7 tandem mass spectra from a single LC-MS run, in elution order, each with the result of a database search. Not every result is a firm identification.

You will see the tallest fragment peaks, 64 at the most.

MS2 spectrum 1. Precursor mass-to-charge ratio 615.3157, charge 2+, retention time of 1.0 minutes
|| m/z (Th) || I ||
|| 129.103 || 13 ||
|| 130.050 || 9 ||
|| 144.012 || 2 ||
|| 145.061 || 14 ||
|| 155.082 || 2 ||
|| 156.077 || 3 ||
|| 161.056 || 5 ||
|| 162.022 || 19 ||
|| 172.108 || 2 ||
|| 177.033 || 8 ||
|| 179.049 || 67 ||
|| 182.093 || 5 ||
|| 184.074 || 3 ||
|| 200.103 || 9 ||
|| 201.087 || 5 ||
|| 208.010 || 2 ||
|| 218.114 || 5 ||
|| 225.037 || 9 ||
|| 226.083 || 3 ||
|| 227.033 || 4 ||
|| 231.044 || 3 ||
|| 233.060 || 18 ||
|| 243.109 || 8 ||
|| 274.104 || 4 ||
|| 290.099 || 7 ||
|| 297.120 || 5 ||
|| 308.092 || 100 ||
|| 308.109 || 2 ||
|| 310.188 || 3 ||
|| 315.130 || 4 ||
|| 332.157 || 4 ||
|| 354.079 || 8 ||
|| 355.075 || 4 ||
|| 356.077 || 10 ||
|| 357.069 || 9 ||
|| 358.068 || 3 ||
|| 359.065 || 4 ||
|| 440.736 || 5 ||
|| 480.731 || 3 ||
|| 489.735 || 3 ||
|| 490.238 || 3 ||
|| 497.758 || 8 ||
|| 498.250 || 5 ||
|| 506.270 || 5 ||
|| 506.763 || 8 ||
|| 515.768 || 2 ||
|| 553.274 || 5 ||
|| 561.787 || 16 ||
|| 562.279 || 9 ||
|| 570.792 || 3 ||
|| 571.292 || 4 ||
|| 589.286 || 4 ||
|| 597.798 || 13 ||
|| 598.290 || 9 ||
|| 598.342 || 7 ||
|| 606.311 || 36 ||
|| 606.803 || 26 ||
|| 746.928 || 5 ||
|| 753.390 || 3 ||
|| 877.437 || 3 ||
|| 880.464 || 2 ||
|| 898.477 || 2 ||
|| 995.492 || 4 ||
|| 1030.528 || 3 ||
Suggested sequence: QAKKGEGAQNQA
How sure: very likely
Share of listed intensity explained: 30%
Ions assigned:
172.108  a2
182.093  b2-H2O
200.103  b2
201.087  y2-NH3
218.114  y2
310.188  b3-H2O
315.130  y3-NH3
332.157  y3
440.736  b9-H2O^2+
497.758  b10-H2O^2+
498.250  b10-NH3^2+
506.763  b10^2+
515.768  y10^2+
561.787  b11-H2O^2+
562.279  b11-NH3^2+
570.792  b11^2+
571.292  b11^2+ 13C
606.311  precursor-H2O^2+
606.803  precursor-NH3^2+
753.390  b8-NH3
880.464  b9-H2O
898.477  b9
995.492  b10-NH3
1030.528  y10

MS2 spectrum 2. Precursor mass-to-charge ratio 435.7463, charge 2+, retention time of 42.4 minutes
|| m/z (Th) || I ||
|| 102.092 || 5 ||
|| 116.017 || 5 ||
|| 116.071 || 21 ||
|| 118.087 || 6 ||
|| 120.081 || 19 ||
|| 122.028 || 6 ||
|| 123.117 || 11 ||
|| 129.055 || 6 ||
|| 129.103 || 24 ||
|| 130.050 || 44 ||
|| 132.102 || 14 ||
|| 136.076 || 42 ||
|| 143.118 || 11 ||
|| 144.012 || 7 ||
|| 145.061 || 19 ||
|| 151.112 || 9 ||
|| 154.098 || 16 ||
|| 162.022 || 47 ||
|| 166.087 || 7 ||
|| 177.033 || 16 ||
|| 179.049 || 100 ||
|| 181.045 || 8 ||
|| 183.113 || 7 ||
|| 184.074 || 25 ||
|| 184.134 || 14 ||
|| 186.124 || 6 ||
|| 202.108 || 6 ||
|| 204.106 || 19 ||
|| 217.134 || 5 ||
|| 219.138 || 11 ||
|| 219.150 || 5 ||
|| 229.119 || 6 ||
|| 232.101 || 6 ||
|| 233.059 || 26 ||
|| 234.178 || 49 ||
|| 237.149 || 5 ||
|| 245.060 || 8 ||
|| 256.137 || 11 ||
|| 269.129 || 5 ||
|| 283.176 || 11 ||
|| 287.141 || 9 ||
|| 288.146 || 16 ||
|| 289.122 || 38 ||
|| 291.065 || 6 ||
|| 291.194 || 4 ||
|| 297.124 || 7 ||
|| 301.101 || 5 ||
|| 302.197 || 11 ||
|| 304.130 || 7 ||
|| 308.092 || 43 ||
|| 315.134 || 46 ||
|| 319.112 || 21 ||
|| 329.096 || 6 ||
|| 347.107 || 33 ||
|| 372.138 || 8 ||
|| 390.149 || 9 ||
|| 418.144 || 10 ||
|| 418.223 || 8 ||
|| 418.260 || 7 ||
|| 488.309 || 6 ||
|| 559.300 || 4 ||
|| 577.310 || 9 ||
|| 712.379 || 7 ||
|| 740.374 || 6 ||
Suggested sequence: no reliable match

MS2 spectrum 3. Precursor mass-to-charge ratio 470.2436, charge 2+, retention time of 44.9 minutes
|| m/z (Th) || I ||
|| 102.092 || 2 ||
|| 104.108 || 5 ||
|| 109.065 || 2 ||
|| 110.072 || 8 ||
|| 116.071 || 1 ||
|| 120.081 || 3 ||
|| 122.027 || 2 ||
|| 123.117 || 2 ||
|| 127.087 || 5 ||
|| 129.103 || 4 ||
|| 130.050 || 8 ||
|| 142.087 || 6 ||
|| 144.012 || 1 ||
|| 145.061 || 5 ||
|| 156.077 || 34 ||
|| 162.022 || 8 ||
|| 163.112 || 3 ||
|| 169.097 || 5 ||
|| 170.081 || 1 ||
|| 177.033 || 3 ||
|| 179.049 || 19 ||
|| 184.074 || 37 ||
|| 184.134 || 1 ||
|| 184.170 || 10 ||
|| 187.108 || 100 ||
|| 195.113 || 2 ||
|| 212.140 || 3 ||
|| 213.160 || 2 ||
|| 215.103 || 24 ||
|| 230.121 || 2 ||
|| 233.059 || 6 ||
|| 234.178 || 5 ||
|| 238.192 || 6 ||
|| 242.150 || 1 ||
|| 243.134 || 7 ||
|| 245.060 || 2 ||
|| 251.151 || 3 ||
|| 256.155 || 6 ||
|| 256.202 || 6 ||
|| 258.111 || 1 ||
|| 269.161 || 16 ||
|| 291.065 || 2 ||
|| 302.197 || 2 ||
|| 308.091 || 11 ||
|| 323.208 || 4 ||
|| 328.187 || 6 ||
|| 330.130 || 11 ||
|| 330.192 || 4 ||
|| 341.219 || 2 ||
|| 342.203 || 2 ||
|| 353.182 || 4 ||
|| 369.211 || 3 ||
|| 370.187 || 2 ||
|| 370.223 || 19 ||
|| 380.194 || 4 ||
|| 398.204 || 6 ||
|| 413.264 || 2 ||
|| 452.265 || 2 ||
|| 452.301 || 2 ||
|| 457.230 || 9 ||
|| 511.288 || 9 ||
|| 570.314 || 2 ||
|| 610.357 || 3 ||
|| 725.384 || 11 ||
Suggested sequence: DVDVIELH
How sure: near certain
Share of listed intensity explained: 52%
Ions assigned:
110.072  immonium H
156.077  y1
187.108  a2
213.160  internal VI
215.103  b2
243.134  internal IE
251.151  y2-H2O
269.161  y2
328.187  internal DVI
330.130  b3
342.203  internal VIE
380.194  y3-H2O
398.204  y3
457.230  internal DVIE
511.288  y4
610.357  y5
725.384  y6

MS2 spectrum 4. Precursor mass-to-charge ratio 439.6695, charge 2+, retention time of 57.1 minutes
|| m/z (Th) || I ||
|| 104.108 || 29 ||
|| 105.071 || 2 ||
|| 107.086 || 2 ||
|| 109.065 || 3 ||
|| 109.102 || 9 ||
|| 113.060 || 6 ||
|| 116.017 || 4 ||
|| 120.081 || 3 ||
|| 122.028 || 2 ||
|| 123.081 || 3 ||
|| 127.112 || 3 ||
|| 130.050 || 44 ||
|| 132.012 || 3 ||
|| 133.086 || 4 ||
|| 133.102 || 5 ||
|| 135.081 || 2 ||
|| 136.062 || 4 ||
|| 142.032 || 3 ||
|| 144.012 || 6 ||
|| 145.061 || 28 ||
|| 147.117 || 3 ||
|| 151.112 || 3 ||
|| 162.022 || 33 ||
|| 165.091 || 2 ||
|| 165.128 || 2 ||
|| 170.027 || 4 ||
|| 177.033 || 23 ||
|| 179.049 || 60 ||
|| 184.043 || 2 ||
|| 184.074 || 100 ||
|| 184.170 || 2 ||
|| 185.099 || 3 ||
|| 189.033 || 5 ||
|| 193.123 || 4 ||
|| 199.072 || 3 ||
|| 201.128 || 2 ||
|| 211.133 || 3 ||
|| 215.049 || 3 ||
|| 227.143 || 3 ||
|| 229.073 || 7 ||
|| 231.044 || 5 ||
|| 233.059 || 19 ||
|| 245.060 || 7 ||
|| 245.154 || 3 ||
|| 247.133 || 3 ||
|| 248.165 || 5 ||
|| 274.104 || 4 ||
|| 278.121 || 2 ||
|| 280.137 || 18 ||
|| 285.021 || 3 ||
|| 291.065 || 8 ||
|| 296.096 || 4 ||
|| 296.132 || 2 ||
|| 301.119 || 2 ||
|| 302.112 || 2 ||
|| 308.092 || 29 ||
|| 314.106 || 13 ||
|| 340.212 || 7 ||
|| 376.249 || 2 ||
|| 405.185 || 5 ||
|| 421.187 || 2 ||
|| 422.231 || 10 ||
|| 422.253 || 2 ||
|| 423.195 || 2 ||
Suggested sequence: none found

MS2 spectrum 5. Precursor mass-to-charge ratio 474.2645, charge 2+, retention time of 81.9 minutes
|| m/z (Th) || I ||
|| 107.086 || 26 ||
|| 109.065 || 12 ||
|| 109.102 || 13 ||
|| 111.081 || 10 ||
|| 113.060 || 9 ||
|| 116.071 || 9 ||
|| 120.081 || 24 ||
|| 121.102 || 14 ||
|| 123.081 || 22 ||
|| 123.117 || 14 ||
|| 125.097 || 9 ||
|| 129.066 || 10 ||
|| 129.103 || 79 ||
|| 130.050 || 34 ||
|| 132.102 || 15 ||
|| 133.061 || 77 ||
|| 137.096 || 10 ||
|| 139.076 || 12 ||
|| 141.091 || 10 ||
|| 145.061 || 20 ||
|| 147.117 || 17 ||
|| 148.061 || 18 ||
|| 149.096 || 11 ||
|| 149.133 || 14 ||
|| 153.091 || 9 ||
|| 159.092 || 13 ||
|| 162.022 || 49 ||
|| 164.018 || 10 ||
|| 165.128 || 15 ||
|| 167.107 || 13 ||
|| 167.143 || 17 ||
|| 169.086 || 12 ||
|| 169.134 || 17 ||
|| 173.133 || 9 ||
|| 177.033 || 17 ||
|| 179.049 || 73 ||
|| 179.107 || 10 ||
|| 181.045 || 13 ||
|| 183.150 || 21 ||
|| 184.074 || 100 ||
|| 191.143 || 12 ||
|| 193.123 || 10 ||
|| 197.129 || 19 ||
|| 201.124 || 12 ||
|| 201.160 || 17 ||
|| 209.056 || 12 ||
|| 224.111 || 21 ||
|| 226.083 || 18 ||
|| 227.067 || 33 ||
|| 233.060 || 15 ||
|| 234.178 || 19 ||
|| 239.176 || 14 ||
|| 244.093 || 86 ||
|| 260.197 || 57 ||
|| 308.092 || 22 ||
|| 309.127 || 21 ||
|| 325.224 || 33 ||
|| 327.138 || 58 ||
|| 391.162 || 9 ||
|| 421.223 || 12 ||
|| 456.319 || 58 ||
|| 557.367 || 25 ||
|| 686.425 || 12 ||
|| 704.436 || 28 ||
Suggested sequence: DQFTPVKI
How sure: very likely
Share of listed intensity explained: 26%
Ions assigned:
120.081  immonium F
132.102  y1
226.083  b2-H2O
227.067  b2-NH3
244.093  b2
260.197  y2
325.224  internal PVK
391.162  b3
456.319  y4
557.367  y5
686.425  y6-H2O
704.436  y6

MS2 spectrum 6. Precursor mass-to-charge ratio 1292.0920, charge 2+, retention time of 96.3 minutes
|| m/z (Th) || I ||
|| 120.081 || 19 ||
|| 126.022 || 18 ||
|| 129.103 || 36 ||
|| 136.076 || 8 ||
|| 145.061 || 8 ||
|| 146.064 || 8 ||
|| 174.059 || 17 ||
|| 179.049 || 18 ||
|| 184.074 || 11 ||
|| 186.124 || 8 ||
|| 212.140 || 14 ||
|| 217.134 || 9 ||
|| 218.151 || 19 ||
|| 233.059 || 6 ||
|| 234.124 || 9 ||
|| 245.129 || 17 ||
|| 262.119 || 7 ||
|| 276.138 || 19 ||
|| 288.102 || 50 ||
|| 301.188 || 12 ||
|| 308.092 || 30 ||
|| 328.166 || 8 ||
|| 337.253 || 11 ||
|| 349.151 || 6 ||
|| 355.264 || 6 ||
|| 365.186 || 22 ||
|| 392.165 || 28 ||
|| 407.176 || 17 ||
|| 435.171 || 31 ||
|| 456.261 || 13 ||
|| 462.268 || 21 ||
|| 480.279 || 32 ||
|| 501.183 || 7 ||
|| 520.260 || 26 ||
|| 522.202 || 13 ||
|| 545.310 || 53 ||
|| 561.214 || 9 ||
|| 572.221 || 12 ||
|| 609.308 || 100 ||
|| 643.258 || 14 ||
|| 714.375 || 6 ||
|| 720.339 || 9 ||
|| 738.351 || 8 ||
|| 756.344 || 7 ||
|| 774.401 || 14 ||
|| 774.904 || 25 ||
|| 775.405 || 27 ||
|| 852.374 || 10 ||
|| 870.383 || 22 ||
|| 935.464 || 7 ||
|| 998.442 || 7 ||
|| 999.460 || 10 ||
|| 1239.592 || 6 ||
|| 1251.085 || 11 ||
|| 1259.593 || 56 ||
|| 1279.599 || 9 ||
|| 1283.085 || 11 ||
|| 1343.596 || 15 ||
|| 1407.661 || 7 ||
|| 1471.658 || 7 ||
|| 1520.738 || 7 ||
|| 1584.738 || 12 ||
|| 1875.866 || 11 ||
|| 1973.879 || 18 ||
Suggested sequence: unidentified

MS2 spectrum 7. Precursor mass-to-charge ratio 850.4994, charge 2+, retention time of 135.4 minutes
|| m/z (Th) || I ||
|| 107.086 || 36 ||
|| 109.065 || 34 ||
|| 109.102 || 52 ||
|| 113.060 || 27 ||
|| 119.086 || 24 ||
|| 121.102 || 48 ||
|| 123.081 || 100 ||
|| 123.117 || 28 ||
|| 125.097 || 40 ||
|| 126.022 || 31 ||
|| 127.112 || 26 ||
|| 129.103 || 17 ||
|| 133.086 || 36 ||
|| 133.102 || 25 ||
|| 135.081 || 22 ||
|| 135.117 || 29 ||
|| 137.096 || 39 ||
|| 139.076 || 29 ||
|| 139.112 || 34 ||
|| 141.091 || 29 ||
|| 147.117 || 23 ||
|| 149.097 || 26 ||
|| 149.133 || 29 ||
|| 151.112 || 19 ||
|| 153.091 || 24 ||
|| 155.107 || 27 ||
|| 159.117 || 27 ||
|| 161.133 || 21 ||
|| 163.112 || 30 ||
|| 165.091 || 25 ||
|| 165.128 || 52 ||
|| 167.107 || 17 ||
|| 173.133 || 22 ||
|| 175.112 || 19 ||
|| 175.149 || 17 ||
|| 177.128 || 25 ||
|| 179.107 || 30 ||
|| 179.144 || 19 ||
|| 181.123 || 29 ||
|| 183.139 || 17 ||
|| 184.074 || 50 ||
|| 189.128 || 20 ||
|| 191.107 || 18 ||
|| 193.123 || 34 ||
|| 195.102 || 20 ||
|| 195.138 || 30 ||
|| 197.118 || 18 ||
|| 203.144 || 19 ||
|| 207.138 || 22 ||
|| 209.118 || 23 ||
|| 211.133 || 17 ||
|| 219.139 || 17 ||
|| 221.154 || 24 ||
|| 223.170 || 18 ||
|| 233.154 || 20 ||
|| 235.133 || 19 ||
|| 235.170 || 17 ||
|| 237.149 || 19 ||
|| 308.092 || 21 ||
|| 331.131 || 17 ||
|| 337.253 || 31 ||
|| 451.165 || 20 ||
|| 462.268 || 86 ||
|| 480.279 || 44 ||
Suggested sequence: not identified

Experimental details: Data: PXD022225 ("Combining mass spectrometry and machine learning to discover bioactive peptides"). Organism of origin: Mus musculus. The peptides went into the measurement without being digested by a protease. These are HCD spectra.